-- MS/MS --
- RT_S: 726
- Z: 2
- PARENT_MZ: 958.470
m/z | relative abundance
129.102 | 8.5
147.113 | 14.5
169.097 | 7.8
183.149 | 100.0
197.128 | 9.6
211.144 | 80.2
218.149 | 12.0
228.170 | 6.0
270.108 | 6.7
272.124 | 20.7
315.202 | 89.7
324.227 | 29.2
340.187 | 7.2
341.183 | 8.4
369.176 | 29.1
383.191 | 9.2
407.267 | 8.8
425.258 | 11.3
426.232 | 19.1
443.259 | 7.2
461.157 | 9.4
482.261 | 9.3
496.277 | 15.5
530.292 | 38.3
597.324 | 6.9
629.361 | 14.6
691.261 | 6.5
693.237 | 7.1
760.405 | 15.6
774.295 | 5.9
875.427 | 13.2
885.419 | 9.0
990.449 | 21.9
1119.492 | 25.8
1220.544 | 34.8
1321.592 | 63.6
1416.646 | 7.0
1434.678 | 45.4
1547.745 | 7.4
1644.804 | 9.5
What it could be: {"GDVPILTTEDDMVSQPAK": "99%"}
Explained intensity: 85%
Backbone bonds with an ion: 15 of 17
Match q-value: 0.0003
Peak labels: {"internal-PI-CO": 183.149, "y3": 315.202, "internal-PI": 211.144, "y12": 1321.592, "y13": 1434.678, "y5": 530.292, "y11": 1220.544, "internal-PIL": 324.227, "b4": 369.176, "y10": 1119.492, "y9": 990.449, "b3": 272.124, "y4-NH3": 426.232, "y7": 760.405, "y6": 629.361, "y1": 147.113, "y8": 875.427, "y2": 218.149, "internal-VP": 197.128, "y15": 1644.804, "b5": 482.261, "y1-H2O": 129.102, "a4": 341.183, "internal-PA": 169.097, "y4": 443.259}

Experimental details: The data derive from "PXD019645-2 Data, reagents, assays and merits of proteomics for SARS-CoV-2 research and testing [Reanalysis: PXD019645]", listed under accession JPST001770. Proteolytic enzyme: trypsin. Measured on Orbitrap Fusion Lumos.